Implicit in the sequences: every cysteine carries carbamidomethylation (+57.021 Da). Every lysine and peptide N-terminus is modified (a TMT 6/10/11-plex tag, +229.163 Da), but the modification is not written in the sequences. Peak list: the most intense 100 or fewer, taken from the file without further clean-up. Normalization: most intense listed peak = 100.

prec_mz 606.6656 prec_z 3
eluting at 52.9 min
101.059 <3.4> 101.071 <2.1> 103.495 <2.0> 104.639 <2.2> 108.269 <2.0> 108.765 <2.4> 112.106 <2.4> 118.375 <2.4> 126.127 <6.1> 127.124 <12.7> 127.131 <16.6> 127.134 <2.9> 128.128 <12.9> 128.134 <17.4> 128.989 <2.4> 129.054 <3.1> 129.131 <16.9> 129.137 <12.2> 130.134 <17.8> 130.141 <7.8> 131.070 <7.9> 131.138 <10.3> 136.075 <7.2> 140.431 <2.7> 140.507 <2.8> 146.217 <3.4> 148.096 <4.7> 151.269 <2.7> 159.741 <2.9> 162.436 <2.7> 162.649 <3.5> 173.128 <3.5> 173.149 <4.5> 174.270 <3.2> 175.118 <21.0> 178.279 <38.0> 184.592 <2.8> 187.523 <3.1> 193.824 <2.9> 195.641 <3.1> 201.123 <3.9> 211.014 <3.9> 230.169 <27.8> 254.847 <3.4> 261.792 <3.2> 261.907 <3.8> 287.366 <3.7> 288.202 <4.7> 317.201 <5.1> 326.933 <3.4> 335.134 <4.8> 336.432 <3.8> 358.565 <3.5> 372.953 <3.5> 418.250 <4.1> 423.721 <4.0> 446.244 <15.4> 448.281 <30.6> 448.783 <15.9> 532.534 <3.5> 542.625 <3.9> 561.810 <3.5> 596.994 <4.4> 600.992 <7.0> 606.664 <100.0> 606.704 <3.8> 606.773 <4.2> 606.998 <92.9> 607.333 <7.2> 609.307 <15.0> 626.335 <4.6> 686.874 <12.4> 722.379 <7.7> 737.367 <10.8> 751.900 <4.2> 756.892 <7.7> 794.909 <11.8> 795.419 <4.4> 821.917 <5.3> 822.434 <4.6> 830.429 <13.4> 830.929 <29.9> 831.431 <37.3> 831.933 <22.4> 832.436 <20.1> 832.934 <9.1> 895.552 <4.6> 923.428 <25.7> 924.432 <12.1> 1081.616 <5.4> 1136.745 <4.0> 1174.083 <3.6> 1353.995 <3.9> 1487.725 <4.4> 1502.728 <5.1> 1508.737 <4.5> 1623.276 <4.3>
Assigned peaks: [(606.664, "precursor(3+)"), (606.998, "precursor(3+) isotope"), (448.281, "y5(2+)"), (230.169, "intact tag"), (923.428, "b6"), (175.118, "y1"), (130.134, "reporter"), (128.134, "reporter"), (129.131, "reporter"), (127.131, "reporter"), (448.783, "y5(2+) isotope"), (446.244, "b2"), (609.307, "b3"), (128.128, "reporter"), (127.124, "reporter"), (686.874, "y9(2+)"), (129.137, "reporter"), (924.432, "b6 isotope"), (737.367, "b4"), (131.138, "reporter"), (130.141, "reporter"), (756.892, "b9-H2O(2+)"), (722.379, "b8(2+)"), (607.333, "precursor(3+) 2nd isotope"), (136.075, "immonium Y"), (600.992, "precursor-NH3(3+)"), (126.127, "reporter"), (1081.616, "y7"), (317.201, "b1"), (288.202, "y2"), (895.552, "y5"), (822.434, "b10(2+)"), (418.250, "a2"), (127.134, "reporter"), (101.071, "immonium Q")]
Peptide call: SEYQADYKSLR 99%
Mods: only the fixed ones
Theoretical neutral mass: 1816.9725 Da
Mass error: +1.4 ppm
Observed mass: 1816.975 Da

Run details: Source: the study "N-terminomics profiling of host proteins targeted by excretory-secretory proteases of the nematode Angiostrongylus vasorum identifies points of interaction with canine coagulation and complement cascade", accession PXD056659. The study covers Canis lupus familiaris and Angiostrongylus vasorum. Experimental condition: material: serum; health: healthy; tmt channels: Angiostrongylus vasorum ESP-treated and PBS control, 5 dogs each; extract: post-polymer N-terminal peptides (TAILS). The proteins were cleaved with trypsin. Fragment spectra were generated by HCD and measured on Orbitrap Fusion Lumos.